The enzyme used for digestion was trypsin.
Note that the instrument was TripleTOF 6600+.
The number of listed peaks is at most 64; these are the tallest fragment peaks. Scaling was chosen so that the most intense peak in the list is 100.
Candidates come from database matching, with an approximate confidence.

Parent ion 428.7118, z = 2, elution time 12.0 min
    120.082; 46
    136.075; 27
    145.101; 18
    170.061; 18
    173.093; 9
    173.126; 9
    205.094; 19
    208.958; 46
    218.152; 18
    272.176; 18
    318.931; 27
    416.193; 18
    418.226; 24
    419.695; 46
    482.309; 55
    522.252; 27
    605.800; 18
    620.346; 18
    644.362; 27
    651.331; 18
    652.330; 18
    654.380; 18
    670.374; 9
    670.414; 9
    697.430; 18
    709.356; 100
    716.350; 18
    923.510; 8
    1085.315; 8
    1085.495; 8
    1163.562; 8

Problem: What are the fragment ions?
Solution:
y2	218.152
y4	418.226
y6	652.330
y7	709.356
b2	205.094
immonium F	120.082

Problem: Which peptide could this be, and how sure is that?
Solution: FGSFEAAK
ID confidence: highly likely, 95%

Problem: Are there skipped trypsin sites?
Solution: Zero.

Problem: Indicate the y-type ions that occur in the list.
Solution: y2, y4, y6 and y7.